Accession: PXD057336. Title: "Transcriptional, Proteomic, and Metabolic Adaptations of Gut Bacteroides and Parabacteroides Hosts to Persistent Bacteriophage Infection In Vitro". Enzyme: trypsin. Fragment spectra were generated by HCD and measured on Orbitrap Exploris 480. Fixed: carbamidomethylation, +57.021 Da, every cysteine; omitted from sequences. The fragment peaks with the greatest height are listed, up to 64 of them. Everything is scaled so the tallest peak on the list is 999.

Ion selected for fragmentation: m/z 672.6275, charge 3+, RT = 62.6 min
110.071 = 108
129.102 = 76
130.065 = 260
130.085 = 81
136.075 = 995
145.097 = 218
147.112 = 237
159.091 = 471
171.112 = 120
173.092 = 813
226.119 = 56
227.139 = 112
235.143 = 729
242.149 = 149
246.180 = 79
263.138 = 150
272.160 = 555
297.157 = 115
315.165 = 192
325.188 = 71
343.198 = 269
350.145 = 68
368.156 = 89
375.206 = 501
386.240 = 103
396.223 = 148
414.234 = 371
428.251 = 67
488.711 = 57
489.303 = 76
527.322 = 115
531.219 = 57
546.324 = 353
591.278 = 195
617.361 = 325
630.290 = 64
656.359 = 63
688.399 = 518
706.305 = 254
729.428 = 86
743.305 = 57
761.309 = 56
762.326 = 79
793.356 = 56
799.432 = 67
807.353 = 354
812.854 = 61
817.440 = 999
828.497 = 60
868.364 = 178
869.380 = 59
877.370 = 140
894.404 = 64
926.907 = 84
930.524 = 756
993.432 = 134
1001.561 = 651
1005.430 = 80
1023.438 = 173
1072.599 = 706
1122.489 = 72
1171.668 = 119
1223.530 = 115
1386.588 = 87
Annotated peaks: y1+ +K 147.11, y3+ +PM 375.21, y5+ +TD 591.28, y6+ +D 706.31, y7+ +T 807.35, y8+ +W 993.43, y9+ +E 1122.49, y10+ +T 1223.53, y11+ +Y 1386.59, y12++ +H 762.33, y13++ +T 812.85, y14++ +E 877.37, y15++ +V 926.91, b2+ +YV 263.14, b5+ +ETH 630.29, b6+ +Y 793.36, b7+ +T 894.40, b8+ +E 1023.44, y1-H2O+ 129.10, y1-NH3+ 130.09, y8-NH3++ 488.71, y14-H2O++ 868.36, b8-H2O+ 1005.43, a2+ 235.14, ETH-H2O internal 350.15, ETH internal 368.16, ETHY internal 531.22, immonium H 110.07, immonium Y 136.08, immonium W 159.09
Sequences that fit: {"YVETHYTEWTDTDPMK": "confident, 99%"}
Mods: none | Elemental formula: C90H126N20O31S | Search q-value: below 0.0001 | Order not fixed by the main ion series: T12-D13, P14-M15
Likely interfering peptide: TAVAAIEAAGGSVVK (2+, m/z 672.38): b2+ 173.09, y2+ 246.18, b3+ 272.16, b4+ 343.20, b5+ 414.23, y5+ 489.30, b6+ 527.32, y6+ 546.32, y7+ 617.36, b7+ 656.36, y8+ 688.40, y9+ 817.44, y10+ 930.52, y11+ 1001.56, y12+ 1072.60, y13+ 1171.67